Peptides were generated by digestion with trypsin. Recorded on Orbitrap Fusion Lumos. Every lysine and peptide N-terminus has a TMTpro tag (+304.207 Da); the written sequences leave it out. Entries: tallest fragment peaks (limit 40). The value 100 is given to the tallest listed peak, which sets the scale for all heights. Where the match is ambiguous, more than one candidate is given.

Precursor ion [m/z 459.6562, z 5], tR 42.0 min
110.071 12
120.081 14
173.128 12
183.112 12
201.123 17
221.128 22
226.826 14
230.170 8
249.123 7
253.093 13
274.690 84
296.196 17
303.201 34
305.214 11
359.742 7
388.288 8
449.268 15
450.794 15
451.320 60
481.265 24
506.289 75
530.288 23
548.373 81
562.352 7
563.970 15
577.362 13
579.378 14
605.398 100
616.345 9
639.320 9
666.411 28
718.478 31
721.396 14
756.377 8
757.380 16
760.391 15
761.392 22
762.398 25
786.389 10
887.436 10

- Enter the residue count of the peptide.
  16 residues long.

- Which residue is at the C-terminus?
  It is lysine (K).

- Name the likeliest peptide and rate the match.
  SGGVTFAARPQDHSQK (near certain)

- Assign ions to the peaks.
  immonium H at 110.071 | immonium F at 120.081 | whole tag at 305.214 | b2 at 449.268 | y1 at 451.320 | y10+++ at 481.265 | b3 at 506.289 | y11+++ at 530.288 | y2-NH3 at 562.352 | y12+++ at 563.970 | y2 at 579.378 | b10-NH3++ at 616.345 | y3 at 666.411 | y10++ at 721.396

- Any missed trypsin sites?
  Zero missed sites.